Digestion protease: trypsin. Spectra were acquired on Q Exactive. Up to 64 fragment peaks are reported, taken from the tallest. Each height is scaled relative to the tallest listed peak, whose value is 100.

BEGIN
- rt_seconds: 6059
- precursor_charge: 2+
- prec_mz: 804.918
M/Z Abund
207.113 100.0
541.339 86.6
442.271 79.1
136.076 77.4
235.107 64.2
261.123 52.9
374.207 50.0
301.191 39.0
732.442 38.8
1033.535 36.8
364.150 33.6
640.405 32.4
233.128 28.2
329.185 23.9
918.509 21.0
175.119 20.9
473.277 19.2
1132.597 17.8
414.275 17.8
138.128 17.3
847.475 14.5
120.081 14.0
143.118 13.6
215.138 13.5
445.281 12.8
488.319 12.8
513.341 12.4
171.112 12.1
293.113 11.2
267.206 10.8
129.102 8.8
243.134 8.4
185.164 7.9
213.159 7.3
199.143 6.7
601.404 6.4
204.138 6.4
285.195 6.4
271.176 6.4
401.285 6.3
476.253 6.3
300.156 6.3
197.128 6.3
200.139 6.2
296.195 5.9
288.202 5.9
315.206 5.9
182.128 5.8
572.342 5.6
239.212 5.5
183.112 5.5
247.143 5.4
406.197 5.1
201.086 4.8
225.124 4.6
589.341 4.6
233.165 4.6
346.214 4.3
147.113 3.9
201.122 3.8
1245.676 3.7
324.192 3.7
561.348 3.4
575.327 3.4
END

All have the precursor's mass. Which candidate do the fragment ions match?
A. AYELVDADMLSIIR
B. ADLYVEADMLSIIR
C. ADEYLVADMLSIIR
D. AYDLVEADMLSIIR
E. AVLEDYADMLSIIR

The answer is A, AYELVDADMLSIIR. Matched b and y ion counts: 13 for A, 9 for B, 8 for C, 9 for D and 9 for E.

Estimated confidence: 0.99
Peak labels:
- y1, 175.119
- y2, 288.202
- y3, 401.285
- y4, 488.319
- y5, 601.404
- y6, 732.442
- y7, 847.475
- y8, 918.509
- y9, 1033.535
- y10, 1132.597
- y11, 1245.676
- b2, 235.107
- b3, 364.150
- y2-NH3, 271.176
- a2, 207.113
- internal YEL, 406.197
- Y immonium, 136.076